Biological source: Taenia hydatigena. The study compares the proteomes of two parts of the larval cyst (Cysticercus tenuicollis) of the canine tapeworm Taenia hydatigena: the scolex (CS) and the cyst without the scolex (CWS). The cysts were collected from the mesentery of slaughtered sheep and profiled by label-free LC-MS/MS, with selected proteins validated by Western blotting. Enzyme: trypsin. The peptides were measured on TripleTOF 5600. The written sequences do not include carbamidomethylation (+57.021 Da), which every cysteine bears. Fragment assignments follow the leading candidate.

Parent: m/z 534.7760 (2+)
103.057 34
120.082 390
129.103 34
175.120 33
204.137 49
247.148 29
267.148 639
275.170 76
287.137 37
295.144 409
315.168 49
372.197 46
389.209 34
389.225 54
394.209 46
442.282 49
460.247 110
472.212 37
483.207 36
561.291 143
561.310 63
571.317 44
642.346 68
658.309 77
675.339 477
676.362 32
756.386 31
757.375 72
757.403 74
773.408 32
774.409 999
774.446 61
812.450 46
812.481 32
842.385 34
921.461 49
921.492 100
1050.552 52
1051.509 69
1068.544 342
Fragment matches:
120.082 imm F
129.103 y1-H2O
204.137 y2
267.148 a2
275.170 y3
295.144 b2
389.209 y4
394.209 b3
460.247 y5
561.291 y6
658.309 y7-NH3
675.339 y7
756.386 y8-H2O
757.375 y8-NH3
774.409 y8
921.492 y9
1068.544 precursor
Best match: FFVNTANAGK
Probability: 0.99
Other candidates: none found
Modifications: none
Elemental formula: C49H73N13O14
Theoretical neutral mass: 1067.5400 Da
Precursor mass error: -2.4 ppm
Explained intensity: 79%
Cleavages seen: 8 of 9
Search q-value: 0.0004
Stretches of unproven order: G9-K10